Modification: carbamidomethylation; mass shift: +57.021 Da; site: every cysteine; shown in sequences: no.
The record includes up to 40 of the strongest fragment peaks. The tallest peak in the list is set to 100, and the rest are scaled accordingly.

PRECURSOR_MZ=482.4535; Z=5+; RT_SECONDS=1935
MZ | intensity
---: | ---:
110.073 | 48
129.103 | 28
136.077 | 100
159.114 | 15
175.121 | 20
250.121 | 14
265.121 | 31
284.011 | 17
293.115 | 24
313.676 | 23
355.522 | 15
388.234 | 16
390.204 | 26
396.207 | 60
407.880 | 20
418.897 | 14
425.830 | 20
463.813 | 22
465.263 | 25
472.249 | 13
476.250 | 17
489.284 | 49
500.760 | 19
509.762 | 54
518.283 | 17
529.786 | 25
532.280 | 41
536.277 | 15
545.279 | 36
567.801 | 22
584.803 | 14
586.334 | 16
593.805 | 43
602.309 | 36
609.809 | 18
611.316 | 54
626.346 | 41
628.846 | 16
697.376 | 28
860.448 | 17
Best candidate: [Acetyl]-VVTTTRVQHASPAGTYAHTVNR
Reliability: 90%
Calculated monoisotopic mass: 2407.2357 Da
Mass error: -1.9 ppm
Share of listed intensity explained: 56%
Bonds covered: 9 of 21
Labelled peaks:
- 110.073: Imm-H
- 136.077: Imm-Y
- 175.121: y1
- 265.121: internal TY
- 313.676: y5++
- 388.234: y3
- 396.207: y11+++
- 472.249: y4-NH3
- 489.284: y4
- 500.760: y9-H2O++
- 509.762: y9++
- 536.277: y10-H2O++
- 545.279: y10++
- 584.803: y11-H2O++
- 593.805: y11++
- 626.346: y5
- 697.376: y6
- 860.448: y7

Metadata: Derived from Homo sapiens. Dissociation method: HCD.